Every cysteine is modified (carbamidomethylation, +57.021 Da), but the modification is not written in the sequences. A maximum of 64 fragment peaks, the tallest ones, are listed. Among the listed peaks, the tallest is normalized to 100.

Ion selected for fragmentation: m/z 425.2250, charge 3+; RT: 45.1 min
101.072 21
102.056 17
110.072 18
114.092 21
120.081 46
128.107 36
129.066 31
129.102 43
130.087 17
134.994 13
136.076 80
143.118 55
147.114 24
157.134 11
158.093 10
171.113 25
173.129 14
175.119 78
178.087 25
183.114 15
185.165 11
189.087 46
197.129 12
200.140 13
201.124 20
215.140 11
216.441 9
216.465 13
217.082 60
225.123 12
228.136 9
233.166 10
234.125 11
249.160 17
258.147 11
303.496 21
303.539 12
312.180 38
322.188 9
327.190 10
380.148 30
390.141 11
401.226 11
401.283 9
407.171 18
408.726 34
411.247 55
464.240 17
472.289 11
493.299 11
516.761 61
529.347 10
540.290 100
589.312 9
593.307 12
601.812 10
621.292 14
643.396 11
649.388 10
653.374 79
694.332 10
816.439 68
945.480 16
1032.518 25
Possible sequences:
* AGISEYLEVHR (prob. 99%)
Modifications: none
Elemental formula: C56H88N16O18
Calculated mass: 1272.6463 Da
Mass error: +5.4 ppm
Intensity explained: 66%
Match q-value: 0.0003
From protein: Aminodeoxyfutalosine synthase (mqnE, A0ABT6TD64)
Position in protein: 199-209
Precursor neutral mass: 1272.653 Da
Peak identities:
| m/z | ion |
|---|---|
| 101.072 | a2 |
| 102.056 | imm E |
| 110.072 | imm H |
| 129.066 | b2 |
| 136.076 | imm Y |
| 143.118 | GI-CO internal |
| 158.093 | y1-NH3 |
| 171.113 | GI internal |
| 173.129 | IS-CO internal |
| 175.119 | y1 |
| 183.114 | IS-H2O internal |
| 189.087 | SE-CO internal |
| 201.124 | IS internal |
| 217.082 | SE internal |
| 258.147 | GIS internal |
| 312.180 | y2 |
| 327.190 | y5++ |
| 380.148 | SEY internal |
| 408.726 | y6++ |
| 411.247 | y3 |
| 464.240 | y7-H2O++ |
| 516.761 | y8++ |
| 540.290 | y4 |
| 601.812 | y10++ |
| 621.292 | b6 |
| 653.374 | y5 |
| 816.439 | y6 |
| 945.480 | y7 |
| 1032.518 | y8 |

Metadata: Origin (species): Cohnella sp. Sample details: strain: 56 VKM B-36720; genome: JAZDQE000000000; material: culture supernatant (secretome); extract: in-gel tryptic digest. Proteins were digested with trypsin. The fragmentation method was HCD, and the measurements were made on Q Exactive HF.